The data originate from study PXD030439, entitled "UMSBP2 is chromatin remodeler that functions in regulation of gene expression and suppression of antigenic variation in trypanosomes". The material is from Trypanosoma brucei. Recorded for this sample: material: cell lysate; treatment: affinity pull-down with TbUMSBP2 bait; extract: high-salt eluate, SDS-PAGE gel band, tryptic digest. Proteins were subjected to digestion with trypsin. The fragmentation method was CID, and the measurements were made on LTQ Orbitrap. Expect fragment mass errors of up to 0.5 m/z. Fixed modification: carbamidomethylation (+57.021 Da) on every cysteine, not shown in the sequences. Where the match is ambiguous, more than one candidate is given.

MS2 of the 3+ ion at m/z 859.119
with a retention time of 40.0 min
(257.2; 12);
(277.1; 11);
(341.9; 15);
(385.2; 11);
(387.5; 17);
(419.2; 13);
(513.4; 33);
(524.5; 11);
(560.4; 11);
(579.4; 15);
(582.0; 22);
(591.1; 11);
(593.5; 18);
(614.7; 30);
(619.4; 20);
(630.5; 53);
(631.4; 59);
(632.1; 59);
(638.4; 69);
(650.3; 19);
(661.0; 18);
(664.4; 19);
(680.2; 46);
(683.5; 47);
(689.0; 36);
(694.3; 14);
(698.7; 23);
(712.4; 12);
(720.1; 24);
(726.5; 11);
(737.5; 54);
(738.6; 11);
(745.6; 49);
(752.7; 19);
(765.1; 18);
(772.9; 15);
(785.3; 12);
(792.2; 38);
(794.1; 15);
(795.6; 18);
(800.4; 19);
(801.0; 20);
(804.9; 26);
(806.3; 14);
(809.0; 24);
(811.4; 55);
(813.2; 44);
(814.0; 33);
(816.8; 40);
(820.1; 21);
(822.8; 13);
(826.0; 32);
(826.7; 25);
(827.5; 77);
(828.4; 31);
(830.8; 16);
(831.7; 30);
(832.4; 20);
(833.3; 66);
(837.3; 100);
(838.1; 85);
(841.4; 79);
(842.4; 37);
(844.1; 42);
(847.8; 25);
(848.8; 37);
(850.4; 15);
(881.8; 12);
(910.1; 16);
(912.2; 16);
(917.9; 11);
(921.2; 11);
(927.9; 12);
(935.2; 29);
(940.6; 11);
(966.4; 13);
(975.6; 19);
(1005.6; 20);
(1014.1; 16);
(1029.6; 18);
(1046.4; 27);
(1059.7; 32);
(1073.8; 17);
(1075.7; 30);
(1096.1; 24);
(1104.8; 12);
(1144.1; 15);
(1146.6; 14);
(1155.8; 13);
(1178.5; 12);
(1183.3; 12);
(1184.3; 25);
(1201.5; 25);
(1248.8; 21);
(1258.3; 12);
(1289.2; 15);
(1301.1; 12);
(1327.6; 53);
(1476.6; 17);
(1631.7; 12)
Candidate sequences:
- ILQSAQAVAQGLFPDGYGPGGYLPR	good, 90%
Elemental formula: C118H179N31O34
Theoretical neutral mass: 2574.3231 Da
Intensity explained: 12%
Bonds covered: 7 of 24
Source protein: Acid phosphatase, putative (Tb10.6k15.3720, Q38AR1)
Location: 132-156
Taxon: Trypanosoma brucei
Peak identities: 385.2 y3, 1248.8 y12, 698.7 y13++, 847.8 y16++, 513.4 b5, 712.4 b7, 811.4 b8, 591.1 b12++, 1327.6 b13, 664.4 b13++, 1096.1 b22++, 582.0 b12-H2O++, 1005.6 b21-H2O++